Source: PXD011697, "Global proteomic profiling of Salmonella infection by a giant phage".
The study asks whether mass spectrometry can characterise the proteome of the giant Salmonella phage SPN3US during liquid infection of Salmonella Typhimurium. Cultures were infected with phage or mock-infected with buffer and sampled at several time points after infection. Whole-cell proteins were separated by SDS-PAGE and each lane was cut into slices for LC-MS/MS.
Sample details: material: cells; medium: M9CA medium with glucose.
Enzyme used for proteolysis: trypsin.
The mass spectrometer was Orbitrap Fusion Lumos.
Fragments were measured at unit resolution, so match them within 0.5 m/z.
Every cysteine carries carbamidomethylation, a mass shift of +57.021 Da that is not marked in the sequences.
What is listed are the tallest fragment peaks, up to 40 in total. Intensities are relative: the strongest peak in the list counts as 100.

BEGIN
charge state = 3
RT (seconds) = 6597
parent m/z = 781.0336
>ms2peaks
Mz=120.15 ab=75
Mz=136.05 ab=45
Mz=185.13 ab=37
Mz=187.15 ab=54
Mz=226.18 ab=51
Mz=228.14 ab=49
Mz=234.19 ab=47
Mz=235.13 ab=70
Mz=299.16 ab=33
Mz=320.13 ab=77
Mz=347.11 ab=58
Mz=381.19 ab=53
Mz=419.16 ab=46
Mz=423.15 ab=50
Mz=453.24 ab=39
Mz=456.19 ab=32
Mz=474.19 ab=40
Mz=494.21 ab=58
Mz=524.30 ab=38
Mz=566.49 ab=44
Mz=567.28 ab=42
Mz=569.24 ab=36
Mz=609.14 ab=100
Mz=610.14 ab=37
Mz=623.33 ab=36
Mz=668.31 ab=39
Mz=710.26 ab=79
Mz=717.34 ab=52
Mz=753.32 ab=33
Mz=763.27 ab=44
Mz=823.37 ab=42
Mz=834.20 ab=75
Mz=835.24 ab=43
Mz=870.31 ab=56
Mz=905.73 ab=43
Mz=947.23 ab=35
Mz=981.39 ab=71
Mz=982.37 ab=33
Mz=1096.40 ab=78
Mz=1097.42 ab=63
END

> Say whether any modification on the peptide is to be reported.
No reportable modification.

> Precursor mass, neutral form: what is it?
2340.079 Da; that is (m/z − 1.00728) times 3.

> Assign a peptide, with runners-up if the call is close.
MMCADPQLNALDGTLSELFSK (confident)

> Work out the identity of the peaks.
| m/z | ion |
|---|---|
| 234.19 | y2 |
| 381.19 | y3 |
| 494.21 | y4 |
| 623.33 | y5 |
| 710.26 | y6 |
| 823.37 | y7 |
| 981.39 | y9 |
| 1096.40 | y10 |
| 423.15 | b3 |
| 609.14 | b5 |
| 834.20 | b7 |
| 947.23 | b8 |
| 566.49 | b10^2 |
| 235.13 | a2 |
| 120.15 | immonium F |
| 610.14 | b5 M+1 |
| 835.24 | b7 M+1 |
| 982.37 | y9 M+1 |
| 1097.42 | y10 M+1 |

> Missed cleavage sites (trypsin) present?
Missed sites: 0.